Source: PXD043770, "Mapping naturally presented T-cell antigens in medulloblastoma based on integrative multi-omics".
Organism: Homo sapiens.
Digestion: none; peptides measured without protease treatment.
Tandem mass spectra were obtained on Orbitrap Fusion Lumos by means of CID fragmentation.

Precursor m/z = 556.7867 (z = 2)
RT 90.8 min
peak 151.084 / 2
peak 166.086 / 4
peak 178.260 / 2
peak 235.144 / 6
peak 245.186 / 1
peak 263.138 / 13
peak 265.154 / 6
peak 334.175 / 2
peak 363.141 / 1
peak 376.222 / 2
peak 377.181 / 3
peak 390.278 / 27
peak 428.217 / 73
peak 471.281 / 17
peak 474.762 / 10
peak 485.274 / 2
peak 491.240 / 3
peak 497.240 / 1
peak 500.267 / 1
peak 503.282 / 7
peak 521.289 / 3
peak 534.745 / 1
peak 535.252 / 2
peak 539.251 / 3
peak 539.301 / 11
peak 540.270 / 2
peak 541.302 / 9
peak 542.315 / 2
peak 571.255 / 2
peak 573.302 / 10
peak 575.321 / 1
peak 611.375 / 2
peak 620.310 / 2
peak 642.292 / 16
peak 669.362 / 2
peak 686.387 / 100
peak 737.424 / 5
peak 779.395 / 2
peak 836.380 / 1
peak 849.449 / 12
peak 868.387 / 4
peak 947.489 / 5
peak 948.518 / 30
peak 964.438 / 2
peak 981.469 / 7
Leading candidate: PYFYAPELL - 90%
Modified residues: none | Monoisotopic mass: 1111.5590 Da | Error: -0.1 ppm | Bond coverage: 4 of 8
Fragment assignments:
peak 151.084 / 2 unassigned
peak 166.086 / 4 unassigned
peak 178.260 / 2 unassigned
peak 235.144 / 6 unassigned
peak 245.186 / 1 y2
peak 263.138 / 13 unassigned
peak 265.154 / 6 unassigned
peak 334.175 / 2 unassigned
peak 363.141 / 1 unassigned
peak 376.222 / 2 unassigned
peak 377.181 / 3 unassigned
peak 390.278 / 27 unassigned
peak 428.217 / 73 unassigned
peak 471.281 / 17 y4
peak 474.762 / 10 unassigned
peak 485.274 / 2 unassigned
peak 491.240 / 3 unassigned
peak 497.240 / 1 unassigned
peak 500.267 / 1 unassigned
peak 503.282 / 7 unassigned
peak 521.289 / 3 unassigned
peak 534.745 / 1 unassigned
peak 535.252 / 2 unassigned
peak 539.251 / 3 unassigned
peak 539.301 / 11 unassigned
peak 540.270 / 2 unassigned
peak 541.302 / 9 unassigned
peak 542.315 / 2 y5
peak 571.255 / 2 b4
peak 573.302 / 10 unassigned
peak 575.321 / 1 unassigned
peak 611.375 / 2 unassigned
peak 620.310 / 2 unassigned
peak 642.292 / 16 b5
peak 669.362 / 2 unassigned
peak 686.387 / 100 unassigned
peak 737.424 / 5 unassigned
peak 779.395 / 2 unassigned
peak 836.380 / 1 unassigned
peak 849.449 / 12 unassigned
peak 868.387 / 4 b7
peak 947.489 / 5 unassigned
peak 948.518 / 30 unassigned
peak 964.438 / 2 unassigned
peak 981.469 / 7 b8
Another precursor seems to contribute: VYNPVIYVF (2+, m/z 557.30): 166.086 = y1 | 263.138 = b2 | 265.154 = y2 | 377.181 = b3 | 428.217 = y3 | 541.302 = y4 | 573.302 = b5 | 686.387 = b6 | 737.424 = y6 | 849.449 = b7 | 948.518 = b8